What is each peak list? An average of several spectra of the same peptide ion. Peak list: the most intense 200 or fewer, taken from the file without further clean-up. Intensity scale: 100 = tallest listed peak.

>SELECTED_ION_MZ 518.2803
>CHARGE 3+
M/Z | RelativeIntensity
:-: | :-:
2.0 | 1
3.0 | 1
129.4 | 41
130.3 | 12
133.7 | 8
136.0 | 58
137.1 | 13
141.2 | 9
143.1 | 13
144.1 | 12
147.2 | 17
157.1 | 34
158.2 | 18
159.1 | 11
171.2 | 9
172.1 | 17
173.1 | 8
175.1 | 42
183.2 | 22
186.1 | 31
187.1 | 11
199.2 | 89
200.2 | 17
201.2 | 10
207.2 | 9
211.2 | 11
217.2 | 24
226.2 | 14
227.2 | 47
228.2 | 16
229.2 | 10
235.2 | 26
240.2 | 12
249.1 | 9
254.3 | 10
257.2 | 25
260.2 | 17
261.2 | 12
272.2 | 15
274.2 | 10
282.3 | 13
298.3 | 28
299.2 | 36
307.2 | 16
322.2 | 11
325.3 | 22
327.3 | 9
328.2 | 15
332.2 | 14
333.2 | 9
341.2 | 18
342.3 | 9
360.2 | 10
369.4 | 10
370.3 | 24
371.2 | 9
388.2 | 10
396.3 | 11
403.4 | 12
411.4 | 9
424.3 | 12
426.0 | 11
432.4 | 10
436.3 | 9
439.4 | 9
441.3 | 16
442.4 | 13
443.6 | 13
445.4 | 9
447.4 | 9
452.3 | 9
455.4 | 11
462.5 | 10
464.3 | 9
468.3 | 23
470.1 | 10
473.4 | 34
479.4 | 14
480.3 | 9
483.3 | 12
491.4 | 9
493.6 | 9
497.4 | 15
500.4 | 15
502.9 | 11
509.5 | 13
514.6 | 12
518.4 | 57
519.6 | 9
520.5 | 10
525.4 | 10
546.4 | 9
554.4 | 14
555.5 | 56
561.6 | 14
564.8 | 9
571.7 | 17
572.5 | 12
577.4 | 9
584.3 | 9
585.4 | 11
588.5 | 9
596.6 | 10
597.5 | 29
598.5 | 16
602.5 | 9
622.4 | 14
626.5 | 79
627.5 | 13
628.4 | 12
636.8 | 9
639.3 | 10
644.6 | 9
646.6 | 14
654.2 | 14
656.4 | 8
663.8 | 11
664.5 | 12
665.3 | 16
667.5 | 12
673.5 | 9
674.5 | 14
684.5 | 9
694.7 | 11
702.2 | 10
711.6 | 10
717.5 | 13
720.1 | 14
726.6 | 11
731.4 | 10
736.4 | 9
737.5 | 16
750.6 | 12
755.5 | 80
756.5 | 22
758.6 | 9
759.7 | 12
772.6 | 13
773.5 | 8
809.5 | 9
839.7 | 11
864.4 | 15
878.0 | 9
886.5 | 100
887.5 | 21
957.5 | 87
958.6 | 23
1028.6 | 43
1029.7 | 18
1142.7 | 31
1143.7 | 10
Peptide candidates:
* ILALNAAMEASGHVR	0.99
Modified residues: none
Bonds covered: 11 of 14
Order taken from the database: L4-N5, G12-H13
Interpreted peaks: 175.1 y1, 274.2 y2, 468.3 y4, 555.5 y5, 626.5 y6, 755.5 y7, 886.5 y8, 957.5 y9, 479.4 y9^2+, 1028.6 y10, 227.2 b2, 298.3 b3, 525.4 b5, 596.6 b6, 667.5 b7, 199.2 a2, 411.4 y3 or b4, 1142.7 y11 or b12, 627.5 y6 13C, 756.5 y7 13C, 887.5 y8 13C, 958.6 y9 13C, 1029.7 y10 13C

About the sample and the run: Source organism: Zea mays. The method of fragmentation was HCD. Low-resolution MS/MS; allow 0.5 m/z on fragment masses.